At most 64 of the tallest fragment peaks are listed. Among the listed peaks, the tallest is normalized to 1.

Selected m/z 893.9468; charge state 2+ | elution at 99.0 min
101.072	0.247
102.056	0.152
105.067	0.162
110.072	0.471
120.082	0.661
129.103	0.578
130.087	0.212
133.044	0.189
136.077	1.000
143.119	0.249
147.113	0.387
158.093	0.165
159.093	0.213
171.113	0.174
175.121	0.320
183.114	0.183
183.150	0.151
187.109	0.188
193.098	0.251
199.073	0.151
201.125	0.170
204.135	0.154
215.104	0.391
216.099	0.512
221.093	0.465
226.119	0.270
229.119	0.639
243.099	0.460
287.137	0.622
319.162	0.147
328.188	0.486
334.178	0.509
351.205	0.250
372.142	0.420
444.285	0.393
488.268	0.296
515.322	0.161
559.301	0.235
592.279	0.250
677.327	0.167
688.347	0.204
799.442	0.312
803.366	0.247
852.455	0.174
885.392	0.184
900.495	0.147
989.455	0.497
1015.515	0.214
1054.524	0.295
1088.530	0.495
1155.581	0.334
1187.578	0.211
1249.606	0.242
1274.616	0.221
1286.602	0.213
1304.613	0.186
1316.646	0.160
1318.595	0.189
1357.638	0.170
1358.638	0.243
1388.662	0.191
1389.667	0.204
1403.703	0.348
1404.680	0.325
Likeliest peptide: IDVANSVVWDEAHFGK, confident, 99%
Mods: none | Monoisotopic mass: 1785.8686 Da | Mass error: +5.8 ppm | Species: Candida albicans
Fragment ions: 102.056 is E immonium, 110.072 is H immonium, 120.082 is F immonium, 129.103 is y1-18, 130.087 is y1-17, 147.113 is y1, 159.093 is W immonium, 187.109 is y2-17, 201.125 is a2, 204.135 is y2, 229.119 is b2, 328.188 is b3, 334.178 is y3-17, 351.205 is y3, 488.268 is y4, 559.301 is y5, 688.347 is y6, 803.366 is y7, 989.455 is y8, 1088.530 is y9, 1187.578 is y10, 1274.616 is y11, 1388.662 is y12, 1389.667 is y12 13C

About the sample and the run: Species sampled: Candida albicans. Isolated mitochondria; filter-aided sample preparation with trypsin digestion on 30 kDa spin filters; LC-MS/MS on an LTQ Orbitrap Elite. Recorded for this sample: material: isolated mitochondria; extract: FASP trypsin digest. Protein cleavage by trypsin. Tandem mass spectra were obtained on LTQ Orbitrap Elite by means of HCD fragmentation.